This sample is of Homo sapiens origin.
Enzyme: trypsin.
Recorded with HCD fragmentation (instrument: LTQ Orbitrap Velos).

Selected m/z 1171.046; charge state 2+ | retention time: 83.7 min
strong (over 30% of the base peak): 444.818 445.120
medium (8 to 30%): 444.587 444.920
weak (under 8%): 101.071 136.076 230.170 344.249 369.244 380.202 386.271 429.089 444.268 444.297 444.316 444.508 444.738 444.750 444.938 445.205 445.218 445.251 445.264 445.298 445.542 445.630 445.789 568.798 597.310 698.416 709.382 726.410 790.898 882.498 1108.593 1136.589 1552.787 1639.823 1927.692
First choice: (tmt)-RPGGEPSPEGTTGQSYNQYS
Estimated probability: 0.90
Other candidates: none close
Formula: C96[13C]4H150N27[15N]O37
Theoretical neutral mass: 2340.0821 Da
Cleavages seen: 5 of 19
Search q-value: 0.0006
Protein match: Fibronectin (FN1, P02751)
Location: 2426-2445
Taxon: Homo sapiens
Neutral mass: 2340.077 Da
Termini: one end was not made by the enzyme
Order not shown by the fragments: P2-E5, P6-E9, T11-Q14, S15-S20
Assignments:
386.271: b1
726.410: b5
1136.589: b9
597.310: b10(2+)
790.898: b14(2+)
709.382: b5-NH3
698.416: a5
1108.593: a9
101.071: immonium Q
136.076: immonium Y
230.170: cleaved tag